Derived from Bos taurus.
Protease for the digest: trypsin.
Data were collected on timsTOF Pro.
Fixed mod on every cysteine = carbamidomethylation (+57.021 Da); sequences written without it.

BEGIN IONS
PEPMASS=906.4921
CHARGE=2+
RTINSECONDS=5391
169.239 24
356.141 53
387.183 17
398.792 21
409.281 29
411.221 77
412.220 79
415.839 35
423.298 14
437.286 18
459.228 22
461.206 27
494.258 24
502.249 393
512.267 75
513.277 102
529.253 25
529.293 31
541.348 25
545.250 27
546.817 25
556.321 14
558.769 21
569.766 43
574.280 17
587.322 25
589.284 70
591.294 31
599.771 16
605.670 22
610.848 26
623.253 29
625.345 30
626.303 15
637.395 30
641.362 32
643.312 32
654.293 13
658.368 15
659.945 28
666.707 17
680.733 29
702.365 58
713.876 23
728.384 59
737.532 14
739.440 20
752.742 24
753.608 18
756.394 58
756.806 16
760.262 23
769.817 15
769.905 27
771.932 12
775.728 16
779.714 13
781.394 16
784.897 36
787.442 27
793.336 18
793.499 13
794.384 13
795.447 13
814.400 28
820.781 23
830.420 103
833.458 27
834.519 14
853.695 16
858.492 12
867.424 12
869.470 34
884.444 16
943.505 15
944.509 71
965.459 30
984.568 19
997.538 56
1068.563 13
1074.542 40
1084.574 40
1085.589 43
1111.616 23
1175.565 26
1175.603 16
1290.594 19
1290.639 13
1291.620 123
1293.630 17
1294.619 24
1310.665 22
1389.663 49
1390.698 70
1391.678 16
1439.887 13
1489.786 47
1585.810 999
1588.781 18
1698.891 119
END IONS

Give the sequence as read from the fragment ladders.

Neutral mass 1810.970 Da (precursor m/z 906.4921, 2+).

y ladder as read from the C-terminus, with water plus a proton (19.018) as the base:
y ion 502.249: +483.231 = a gap, not read here
y ion 589.284: +87.035 = S
y ion 702.365: +113.081 = L/I
y ion 830.420: +128.055 = Q
y ion 943.505: +113.085 = L/I
y ion 1074.542: +131.037 = M
y ion 1175.603: +101.061 = T
y ion 1290.639: +115.036 = D
y ion 1585.810: +295.171 = a gap, not read here
y ion 1698.891: +113.081 = L/I
From: last y ion; to: whole peptide (MH+); difference: 113.09 = L/I

Start at 1.007 (a proton) and follow the b series from the N-terminus:
b ion 423.298: +422.291 = a gap, not read here
b ion 637.395: +214.097 = possibly D + V
b ion 869.470: +232.075 = possibly M + T

Given the precursor mass, the b ion at 423.298 and the y ion at 1585.810 break bonds that are 196.12 apart: possibly P + V
Given the precursor mass, the b ion at 423.298 and the y ion at 1290.639 break bonds that are 99.05 apart: V

These singly charged ions give only part of the sequence: LL<196.12>VDTMLQLS<483.231>. Any L could be I.

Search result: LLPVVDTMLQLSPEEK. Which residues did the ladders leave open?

196.12 Da is PV, whose residues add up to 196.121.
483.231 Da is PEEK, whose residues add up to 483.233.
Calculated mass 1810.975 Da; observed 1810.970 Da.

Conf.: 99%
Peaks accounted for:
y14: 1585.81
y4: 502.25
y15: 1698.89
y7: 830.42
internal-PVVD: 411.22
internal-PVVDT: 512.27
y5: 589.28
y6: 702.37
internal-PEE: 356.14
y9: 1074.54
y14-NH3++: 784.90
b8: 869.47
internal-PVVDTM: 643.31
b6: 637.40
internal-LPVV: 409.28
internal-DTML: 461.21
y3-H2O: 387.18
y10: 1175.60
y8: 943.51
b4: 423.30
y11: 1290.64